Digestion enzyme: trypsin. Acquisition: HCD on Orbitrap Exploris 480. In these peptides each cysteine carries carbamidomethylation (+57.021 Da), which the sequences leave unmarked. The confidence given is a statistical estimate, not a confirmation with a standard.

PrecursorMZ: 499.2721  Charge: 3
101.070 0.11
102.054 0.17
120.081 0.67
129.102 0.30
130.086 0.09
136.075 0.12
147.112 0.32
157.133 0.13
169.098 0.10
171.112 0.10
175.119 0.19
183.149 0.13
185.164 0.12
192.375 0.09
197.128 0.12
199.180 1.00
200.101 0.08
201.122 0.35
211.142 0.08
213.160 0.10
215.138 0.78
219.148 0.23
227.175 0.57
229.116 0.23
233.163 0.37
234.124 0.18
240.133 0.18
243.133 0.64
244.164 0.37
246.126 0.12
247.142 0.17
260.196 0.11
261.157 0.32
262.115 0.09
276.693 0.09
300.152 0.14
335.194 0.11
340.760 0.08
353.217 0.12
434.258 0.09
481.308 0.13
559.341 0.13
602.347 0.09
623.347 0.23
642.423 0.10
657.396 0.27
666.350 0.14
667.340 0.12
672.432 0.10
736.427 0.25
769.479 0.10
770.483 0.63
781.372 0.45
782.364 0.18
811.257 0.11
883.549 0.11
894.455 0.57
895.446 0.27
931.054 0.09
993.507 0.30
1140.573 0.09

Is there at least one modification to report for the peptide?
No modifications to list.

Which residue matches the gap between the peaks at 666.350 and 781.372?
The residue matching the gap of 115.022 is aspartate (D), residue mass 115.027.

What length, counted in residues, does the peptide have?
It has 12 residues.

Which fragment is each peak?
| m/z | ion |
|---|---|
| 102.054 | imm E |
| 120.081 | imm F |
| 129.102 | y_1-H2O |
| 130.086 | y_1-NH3 |
| 147.112 | y_1 |
| 215.138 | a_2 |
| 243.133 | b_2 |
| 602.347 | b_5 |
| 666.350 | y_5 |
| 781.372 | y_6 |
| 894.455 | y_7 |
| 993.507 | y_8 |
| 1140.573 | y_9 |

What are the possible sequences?
LELFVIDFEKDK (0.99)